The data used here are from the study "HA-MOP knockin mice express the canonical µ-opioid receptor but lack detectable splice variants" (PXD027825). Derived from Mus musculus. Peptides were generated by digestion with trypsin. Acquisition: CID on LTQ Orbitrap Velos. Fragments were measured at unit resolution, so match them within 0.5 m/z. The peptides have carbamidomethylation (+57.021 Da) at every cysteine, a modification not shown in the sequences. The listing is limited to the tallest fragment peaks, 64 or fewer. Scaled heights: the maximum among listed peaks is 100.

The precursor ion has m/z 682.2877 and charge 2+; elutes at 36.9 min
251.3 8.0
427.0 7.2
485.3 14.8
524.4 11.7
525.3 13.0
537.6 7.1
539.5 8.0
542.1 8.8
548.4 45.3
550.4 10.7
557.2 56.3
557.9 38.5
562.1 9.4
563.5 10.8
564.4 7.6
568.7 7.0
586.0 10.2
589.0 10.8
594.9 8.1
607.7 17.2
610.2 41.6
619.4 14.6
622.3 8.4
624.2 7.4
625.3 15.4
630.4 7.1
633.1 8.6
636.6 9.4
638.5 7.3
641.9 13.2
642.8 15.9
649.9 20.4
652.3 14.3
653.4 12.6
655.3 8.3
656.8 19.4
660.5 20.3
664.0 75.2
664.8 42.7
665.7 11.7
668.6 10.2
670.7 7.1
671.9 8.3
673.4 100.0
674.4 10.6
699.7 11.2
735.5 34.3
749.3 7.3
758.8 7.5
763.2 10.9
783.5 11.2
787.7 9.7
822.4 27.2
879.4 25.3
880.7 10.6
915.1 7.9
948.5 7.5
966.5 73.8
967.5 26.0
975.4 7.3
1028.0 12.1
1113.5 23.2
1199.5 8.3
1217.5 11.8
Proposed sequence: SYM[Oxidation]SGSGDSSLEK
Chance of being right: 99%
Alternative assignments: -
Elemental formula: C54H86N14O25S; Monoisotopic mass: 1362.5609 Da; Mass error: -0.1 ppm; Backbone bonds with an ion: 8 of 12; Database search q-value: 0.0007; Protein match: IKAROS family zinc finger 4 (Ikzf4, A0A571BEH5); Location: 10-22; Organism: Mus musculus; Order not fixed by the main ion series: S1-Y2, G7-D8, L11-E12
Marked peaks: 673.4 p-H2O++, 966.5 y10, 557.2 y11++, 548.4 y11-H2O++, 735.5 y7, 822.4 y8, 967.5 y10 iso1, 879.4 y9, 1113.5 y11, 485.3 b4, 1217.5 b12, 563.5 y5, 542.1 b5, 1199.5 b12-H2O, 251.3 b2, 948.5 y10-H2O, 975.4 b10